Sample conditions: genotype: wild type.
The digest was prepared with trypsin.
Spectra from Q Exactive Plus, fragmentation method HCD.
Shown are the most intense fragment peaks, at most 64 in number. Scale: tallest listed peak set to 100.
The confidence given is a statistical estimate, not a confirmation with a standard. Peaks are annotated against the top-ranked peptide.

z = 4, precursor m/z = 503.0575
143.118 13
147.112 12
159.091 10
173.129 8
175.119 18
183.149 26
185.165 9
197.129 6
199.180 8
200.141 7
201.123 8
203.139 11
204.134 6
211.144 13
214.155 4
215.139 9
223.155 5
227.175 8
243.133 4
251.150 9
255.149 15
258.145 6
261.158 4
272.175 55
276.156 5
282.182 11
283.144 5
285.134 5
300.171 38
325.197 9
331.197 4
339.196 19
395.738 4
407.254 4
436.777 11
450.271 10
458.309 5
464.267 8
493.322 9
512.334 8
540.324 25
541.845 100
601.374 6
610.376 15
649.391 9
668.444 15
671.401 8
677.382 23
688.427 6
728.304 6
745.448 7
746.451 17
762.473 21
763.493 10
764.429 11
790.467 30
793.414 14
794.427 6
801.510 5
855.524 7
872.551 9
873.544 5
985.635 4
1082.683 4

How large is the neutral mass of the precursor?
2008.201 Da, which is the difference m/z − 1.00728 multiplied by 4.

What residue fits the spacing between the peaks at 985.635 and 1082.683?
Between the peaks lies a gap of 97.048, matching proline (P), for which the residue mass is 97.053.

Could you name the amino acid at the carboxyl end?
Residue: arginine (R).

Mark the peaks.
175.119 is y1 +R, 272.175 is y2 +P, 688.427 is y5 +FIR, 801.510 is y6 +I, 872.551 is y7 +A, 436.777 is y7^2+, 985.635 is y8 +I, 493.322 is y8^2+, 1082.683 is y9 +P, 541.845 is y9^2+, 610.376 is y10^2+ +H, 407.254 is y10^3+, 540.324 is b5, 677.382 is b6 +H, 339.196 is b6^2+, 790.467 is b7 +L, 395.738 is b7^2+, 464.267 is b8^2+ +H, 255.149 is y2-NH3, 671.401 is y5-NH3, 855.524 is y7-NH3, 512.334 is a5, 649.391 is a6, 762.473 is a7, 183.149 is PI-CO internal, 211.144 is PI internal, 223.155 is HL-CO internal, 251.150 is HL internal, 261.158 is IF internal, 282.182 is PIA internal

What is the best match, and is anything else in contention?
RLQAAHLHPIAIFIRPR, 99%

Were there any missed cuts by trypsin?
Missed sites: 1, after R1.

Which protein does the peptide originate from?
Disks large homolog 4 (Dlg4, Q62108), residues 637 to 653.